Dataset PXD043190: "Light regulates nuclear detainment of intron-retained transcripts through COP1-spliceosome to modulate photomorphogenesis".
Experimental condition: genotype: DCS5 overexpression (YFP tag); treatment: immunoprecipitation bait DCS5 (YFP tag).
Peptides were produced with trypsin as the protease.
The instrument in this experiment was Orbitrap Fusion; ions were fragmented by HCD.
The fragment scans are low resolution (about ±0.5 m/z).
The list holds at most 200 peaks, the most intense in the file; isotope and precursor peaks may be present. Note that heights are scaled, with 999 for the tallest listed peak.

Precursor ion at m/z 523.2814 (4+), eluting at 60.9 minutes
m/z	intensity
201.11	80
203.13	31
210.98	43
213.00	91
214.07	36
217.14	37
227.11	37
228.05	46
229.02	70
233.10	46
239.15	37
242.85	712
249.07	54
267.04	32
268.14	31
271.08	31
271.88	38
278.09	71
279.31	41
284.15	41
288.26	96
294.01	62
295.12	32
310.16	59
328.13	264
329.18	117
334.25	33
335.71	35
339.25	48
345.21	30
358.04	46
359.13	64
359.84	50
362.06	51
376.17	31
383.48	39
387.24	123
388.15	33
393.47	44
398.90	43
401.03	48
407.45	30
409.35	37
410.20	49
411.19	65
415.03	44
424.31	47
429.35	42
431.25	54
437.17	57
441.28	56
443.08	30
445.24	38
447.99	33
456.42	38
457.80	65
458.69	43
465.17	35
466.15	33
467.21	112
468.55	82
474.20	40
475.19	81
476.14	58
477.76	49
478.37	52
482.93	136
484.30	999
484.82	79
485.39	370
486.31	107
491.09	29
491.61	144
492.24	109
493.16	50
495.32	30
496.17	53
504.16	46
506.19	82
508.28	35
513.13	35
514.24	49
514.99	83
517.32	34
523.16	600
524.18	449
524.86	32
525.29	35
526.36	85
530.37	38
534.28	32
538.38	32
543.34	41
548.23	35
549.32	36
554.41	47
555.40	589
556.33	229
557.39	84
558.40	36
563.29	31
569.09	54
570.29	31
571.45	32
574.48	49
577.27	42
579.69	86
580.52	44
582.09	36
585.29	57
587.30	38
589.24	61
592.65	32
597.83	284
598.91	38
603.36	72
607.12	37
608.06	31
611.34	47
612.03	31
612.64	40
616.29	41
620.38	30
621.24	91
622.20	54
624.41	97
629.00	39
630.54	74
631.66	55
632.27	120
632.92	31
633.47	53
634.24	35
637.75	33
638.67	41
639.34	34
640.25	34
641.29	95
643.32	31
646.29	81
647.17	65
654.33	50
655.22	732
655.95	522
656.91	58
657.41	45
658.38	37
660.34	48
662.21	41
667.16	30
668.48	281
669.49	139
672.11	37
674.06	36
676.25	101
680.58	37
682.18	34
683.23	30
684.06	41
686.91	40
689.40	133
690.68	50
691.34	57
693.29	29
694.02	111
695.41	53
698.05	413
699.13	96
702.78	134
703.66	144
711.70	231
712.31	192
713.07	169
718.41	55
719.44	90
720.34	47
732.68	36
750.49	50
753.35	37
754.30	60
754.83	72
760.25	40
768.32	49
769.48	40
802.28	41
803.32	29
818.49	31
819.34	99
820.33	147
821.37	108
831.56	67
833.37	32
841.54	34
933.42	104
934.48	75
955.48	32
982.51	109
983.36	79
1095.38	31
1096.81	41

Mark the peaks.
288.26 y2 +LR
387.24 y3 +V
484.30 y4 +P
242.85 y4++
555.40 y5 +A
668.48 y6 +L
506.19 y9++ +DDL
328.13 b3 +RGN
475.19 b4 +F
603.36 b5 +K
718.41 b6 +D
819.34 b7 +T
982.51 b8 +Y
597.83 b10++ +PD
655.22 b11++ +D
711.70 b12++ +L
646.29 b11-H2O++
702.78 b12-H2O++
388.15 y3 isotope
556.33 y5 isotope
669.49 y6 isotope
983.36 b8 isotope

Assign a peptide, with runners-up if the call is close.
1. RGNFKDTYPDDLLAPVLR (99%)

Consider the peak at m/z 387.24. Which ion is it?
mz=387.24; ion=y3; description=the last 3 residues (VLR), charge 1+

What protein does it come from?
3-ketoacyl-CoA thiolase 2, peroxisomal (PED1, Q56WD9), residues 67 to 84.

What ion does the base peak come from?
Ion: y4. m/z: 484.30. Corresponds to the last 4 residues (PVLR), charge 1+.

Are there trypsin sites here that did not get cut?
Cleavage did not occur after R1 and K5; the total is 2.